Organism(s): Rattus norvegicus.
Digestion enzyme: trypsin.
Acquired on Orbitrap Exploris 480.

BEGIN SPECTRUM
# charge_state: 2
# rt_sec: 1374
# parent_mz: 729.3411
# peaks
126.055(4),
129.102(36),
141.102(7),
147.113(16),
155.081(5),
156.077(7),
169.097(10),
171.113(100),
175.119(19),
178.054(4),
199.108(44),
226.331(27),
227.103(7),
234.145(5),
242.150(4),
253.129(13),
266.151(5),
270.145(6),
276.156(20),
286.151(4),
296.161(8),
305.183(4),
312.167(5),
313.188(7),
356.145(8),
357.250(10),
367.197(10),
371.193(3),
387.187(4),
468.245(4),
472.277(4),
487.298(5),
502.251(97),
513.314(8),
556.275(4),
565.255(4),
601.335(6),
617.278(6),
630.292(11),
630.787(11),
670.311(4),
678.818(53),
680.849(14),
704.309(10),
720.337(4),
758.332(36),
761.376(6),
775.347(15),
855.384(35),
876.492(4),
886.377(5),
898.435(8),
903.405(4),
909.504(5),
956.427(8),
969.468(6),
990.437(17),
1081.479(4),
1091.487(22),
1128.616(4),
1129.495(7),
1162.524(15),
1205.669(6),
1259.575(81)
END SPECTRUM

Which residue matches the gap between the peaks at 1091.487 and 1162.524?
It works out to 71.037, which fits alanine (A) (residue mass 71.037).

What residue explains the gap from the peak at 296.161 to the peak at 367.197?
It works out to 71.036, which fits alanine (A) (residue mass 71.037).

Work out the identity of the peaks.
[(147.113, "y1+"), (276.156, "y2+"), (502.251, "y4+"), (617.278, "y5+"), (704.309, "y6+"), (775.347, "y7+"), (903.405, "y8+"), (990.437, "y9+"), (1091.487, "y10+"), (1162.524, "y11+"), (1259.575, "y12+"), (630.292, "y12++"), (678.818, "y13++"), (199.108, "b2+"), (296.161, "b3+"), (367.197, "b4+"), (468.245, "b5+"), (956.427, "b10+"), (129.102, "y1-H2O+"), (387.187, "y3-H2O+"), (886.377, "y8-NH3+"), (171.113, "a2+"), (720.337, "p-H2O++"), (141.102, "int. PA-CO"), (169.097, "int. PA"), (227.103, "int. PE"), (266.151, "int. PPA"), (270.145, "int. PAT"), (356.145, "int. PEE"), (556.275, "int. PATSQA")]

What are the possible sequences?
- TPPATSQASDPEEK (almost certain, 99%)

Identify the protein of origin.
Purkinje cell protein 4-like 1 (Pcp4l1, A0A8I6AUS6), residues 13 to 26.